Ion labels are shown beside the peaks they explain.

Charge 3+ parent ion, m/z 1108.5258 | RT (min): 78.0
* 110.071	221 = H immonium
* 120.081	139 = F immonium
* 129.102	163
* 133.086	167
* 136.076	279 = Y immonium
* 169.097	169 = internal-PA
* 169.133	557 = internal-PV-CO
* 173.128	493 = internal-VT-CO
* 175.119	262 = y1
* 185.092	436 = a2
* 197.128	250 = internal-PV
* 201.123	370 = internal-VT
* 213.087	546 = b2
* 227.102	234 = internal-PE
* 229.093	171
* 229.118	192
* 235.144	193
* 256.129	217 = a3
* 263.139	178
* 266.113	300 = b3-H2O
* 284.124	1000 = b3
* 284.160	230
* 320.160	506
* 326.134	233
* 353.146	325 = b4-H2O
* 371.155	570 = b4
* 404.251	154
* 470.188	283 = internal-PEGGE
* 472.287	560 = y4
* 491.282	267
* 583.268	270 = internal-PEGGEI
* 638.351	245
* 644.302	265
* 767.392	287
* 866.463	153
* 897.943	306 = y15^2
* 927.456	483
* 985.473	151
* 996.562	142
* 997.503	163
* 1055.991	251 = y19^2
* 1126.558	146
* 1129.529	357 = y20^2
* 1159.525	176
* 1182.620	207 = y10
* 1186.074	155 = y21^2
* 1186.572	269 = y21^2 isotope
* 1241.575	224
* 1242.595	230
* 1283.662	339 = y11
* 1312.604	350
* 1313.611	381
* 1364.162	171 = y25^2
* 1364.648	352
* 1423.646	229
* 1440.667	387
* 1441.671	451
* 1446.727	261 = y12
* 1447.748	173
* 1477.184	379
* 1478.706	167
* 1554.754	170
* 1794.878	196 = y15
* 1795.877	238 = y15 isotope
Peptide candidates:
1) DPASPEGGEIIFGGSDPNHYTGEFTYLPVTR (confidence 0.99)
Modifications: none
Calculated mass: 3322.5419 Da
Backbone bonds with an ion: 13 of 30
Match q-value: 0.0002
Organism: Drosophila melanogaster
Precursor neutral mass: 3322.556 Da
Stretches of unproven order: D1-P2, P5-E6, G7-I10, G13-D16, P17-H19, G22-L27, P28-T30

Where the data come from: In terms of species, the sample is from Drosophila melanogaster. Digestion of the proteins employed trypsin. Acquisition: HCD on Q Exactive.